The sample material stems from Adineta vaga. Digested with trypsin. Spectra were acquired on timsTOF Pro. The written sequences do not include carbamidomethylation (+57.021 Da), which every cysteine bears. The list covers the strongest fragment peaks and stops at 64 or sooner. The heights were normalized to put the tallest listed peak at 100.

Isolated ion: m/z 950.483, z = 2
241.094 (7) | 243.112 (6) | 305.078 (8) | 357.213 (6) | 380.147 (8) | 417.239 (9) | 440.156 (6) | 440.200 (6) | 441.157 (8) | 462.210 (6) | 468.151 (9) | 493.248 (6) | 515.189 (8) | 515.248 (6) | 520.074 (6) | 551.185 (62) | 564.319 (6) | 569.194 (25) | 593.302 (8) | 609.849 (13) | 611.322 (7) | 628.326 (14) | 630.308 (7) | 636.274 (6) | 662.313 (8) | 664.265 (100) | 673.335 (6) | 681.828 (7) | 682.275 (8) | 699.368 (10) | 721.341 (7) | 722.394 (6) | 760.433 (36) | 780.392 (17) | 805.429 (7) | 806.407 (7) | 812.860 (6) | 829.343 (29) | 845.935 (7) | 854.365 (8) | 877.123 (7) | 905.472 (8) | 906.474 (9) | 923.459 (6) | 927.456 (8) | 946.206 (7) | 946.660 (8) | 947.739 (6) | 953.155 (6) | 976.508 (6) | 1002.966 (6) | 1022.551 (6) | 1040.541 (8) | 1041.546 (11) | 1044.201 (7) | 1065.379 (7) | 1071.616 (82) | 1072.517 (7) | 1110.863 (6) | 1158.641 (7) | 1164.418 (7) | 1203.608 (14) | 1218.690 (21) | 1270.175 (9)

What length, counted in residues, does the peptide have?
Peptide length = 15 residues.

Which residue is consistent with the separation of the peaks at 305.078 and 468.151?
The step is 163.073; tyrosine (Y) has residue mass 163.063 and matches it.

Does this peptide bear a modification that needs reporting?
Yep: acetylation on the N-terminus and oxidation on M1.

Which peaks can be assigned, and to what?
417.24 y3 +LER | 564.32 y4 +F | 760.43 y6 +PV | 1071.62 y9 +PTI | 1218.69 y10 +F | 609.85 y10++ | 305.08 b2 +(ac)-M(ox)D | 468.15 b3 +Y | 569.19 b4 +T | 682.28 b5 +L | 829.34 b6 +F | 551.19 b4-H2O | 664.27 b5-H2O | 440.16 a3 | 380.15 DYT internal

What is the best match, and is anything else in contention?
(ac)-M(ox)DYTLFPTIPVFLER
Estimated confidence: 0.99

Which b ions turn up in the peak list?
b2, b3, b4, b5 and b6.

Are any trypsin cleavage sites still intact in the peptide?
Zero.

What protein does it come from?
PDZ domain-containing protein (EDS130_LOCUS14664, A0A814GHN8, Adineta ricciae), residues 1 to 15; number of other genes with the same peptide: 1.